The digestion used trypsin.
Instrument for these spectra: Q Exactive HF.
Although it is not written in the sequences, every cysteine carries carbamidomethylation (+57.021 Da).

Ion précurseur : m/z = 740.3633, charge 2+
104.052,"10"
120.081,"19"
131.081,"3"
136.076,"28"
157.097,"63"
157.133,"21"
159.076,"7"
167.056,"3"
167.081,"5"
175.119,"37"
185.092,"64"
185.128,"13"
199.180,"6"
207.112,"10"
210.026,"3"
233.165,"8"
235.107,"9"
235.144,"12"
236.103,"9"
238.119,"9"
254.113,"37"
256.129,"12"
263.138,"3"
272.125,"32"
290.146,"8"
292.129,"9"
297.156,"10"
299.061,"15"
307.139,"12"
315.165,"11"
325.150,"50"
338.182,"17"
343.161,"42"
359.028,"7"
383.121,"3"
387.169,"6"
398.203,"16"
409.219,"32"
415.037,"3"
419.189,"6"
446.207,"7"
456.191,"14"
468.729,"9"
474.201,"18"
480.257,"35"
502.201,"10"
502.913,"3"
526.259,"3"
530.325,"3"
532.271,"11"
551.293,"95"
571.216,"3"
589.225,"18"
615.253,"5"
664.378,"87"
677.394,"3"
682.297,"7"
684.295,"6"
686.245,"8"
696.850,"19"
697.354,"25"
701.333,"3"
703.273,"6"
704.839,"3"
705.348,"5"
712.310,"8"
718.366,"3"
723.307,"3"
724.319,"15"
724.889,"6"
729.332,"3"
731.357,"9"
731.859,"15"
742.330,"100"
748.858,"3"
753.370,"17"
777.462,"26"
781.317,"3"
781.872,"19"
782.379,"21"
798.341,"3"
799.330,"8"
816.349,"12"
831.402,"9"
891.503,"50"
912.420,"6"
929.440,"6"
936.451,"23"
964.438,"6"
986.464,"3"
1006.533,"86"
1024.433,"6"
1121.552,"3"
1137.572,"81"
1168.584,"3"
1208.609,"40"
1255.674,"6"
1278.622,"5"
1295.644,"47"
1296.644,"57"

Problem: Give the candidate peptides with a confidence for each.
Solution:
#1 SPSAMDNLIAAAYR	0.99

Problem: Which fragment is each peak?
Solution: 551.29 -> y5 | 664.38 -> y6 | 1006.53 -> y9 | 1137.57 -> y10 | 185.09 -> b2 | 157.10 -> a2 | 1296.64 -> y12 iso1 | 891.50 -> y8 | 325.15 -> b4-H2O | 1295.64 -> y12 | 343.16 -> b4 | 1208.61 -> y11 | 254.11 -> b3-H2O | 175.12 -> y1 | 480.26 -> y4 | 272.13 -> b3 | 409.22 -> y3 | 136.08 -> imm. Y | 777.46 -> y7 | 697.35 -> y13²⁺ iso1 | 157.13 -> internal-IA-CO | 696.85 -> y13²⁺ | 474.20 -> b5 | 589.23 -> b6 | 338.18 -> y2 | 731.86 -> p-NH3²⁺ | 456.19 -> b5-H2O | 185.13 -> internal-IA | 816.35 -> b8 | 256.13 -> internal-PSA | 315.17 -> a4 | 207.11 -> internal-AY-CO | 104.05 -> imm. M | 238.12 -> internal-PSA-H2O | 235.11 -> internal-AY | 731.36 -> p-H2O²⁺ | 686.25 -> b7-NH3 | 799.33 -> b8-NH3 | 159.08 -> internal-SA | 446.21 -> a5 | 912.42 -> b9-NH3 | 387.17 -> internal-PSAM | 703.27 -> b7 | 929.44 -> b9 | 1278.62 -> y12-NH3 | 167.08 -> b2-H2O | 798.34 -> b8-H2O | 131.08 -> internal-SA-CO | 571.22 -> b6-H2O

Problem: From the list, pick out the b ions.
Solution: b2, b3, b4, b5, b6, b7, b8 and b9.

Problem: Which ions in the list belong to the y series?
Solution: y1, y2, y3, y4, y5, y6, y7, y8, y9, y10, y11, y12 and y13.

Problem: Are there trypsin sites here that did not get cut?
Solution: No missed cleavages.